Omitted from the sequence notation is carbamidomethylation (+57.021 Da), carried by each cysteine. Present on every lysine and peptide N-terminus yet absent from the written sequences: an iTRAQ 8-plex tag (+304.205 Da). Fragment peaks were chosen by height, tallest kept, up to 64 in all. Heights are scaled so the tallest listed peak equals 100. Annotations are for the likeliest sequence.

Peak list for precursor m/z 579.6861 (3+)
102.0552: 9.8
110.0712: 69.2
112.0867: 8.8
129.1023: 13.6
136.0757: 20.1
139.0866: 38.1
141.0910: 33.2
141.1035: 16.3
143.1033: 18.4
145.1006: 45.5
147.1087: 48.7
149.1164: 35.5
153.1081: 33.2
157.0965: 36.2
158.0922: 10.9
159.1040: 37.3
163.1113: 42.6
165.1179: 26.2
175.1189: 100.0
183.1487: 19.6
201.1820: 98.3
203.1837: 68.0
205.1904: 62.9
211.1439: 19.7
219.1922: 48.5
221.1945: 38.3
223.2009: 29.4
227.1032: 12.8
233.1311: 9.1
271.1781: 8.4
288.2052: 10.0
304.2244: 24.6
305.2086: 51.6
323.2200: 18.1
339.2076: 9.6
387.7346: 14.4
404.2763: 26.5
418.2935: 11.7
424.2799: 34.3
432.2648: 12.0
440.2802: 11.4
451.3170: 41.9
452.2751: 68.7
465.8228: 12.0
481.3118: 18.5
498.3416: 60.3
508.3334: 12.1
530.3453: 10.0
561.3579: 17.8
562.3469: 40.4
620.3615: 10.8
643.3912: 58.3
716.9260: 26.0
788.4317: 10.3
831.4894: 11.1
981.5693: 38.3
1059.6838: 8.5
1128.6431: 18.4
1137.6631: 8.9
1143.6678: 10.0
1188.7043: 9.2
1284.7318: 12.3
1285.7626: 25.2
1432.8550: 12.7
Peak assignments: y1 = 175.1189, b1 = 452.2751, y4 = 498.3416, y8++ = 643.3912, a1 = 424.2799, b7-NH3++ = 716.9260, y8 = 1285.7626, y4-NH3 = 481.3118, y5++ = 465.8228, y1-NH3 = 158.0922, b5++ = 620.3615, y2 = 288.2052, y6++ = 530.3453, E immonium = 102.0552, y7 = 1188.7043, R-NH3 immonium = 112.0867, y6 = 1059.6838, y2-NH3 = 271.1781
Likeliest peptide: FPEEKPLLR
Estimated probability: 0.99
Lower-ranked matches: -
PTMs: only the fixed ones | Chemical formula: C67[13C]14H133N19[15N]2O20 | Theoretical neutral mass: 1736.0446 Da | Precursor mass error: -4.7 ppm | Share of listed intensity explained: 27% | Protein match: Protein NDRG4 (NDRG4, A0A8C2SEP9) | Position in protein: 29-37 | Precursor neutral mass: 1736.036 Da

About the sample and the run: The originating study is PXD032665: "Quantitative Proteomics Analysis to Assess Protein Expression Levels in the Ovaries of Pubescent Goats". The sample derives from Capra hircus. Recorded for this sample: strain: Anhui white goat; material: ovary; itraq mix: prepubertal and pubertal ovaries. Cleavage enzyme: trypsin. Note that the instrument was Q Exactive HF.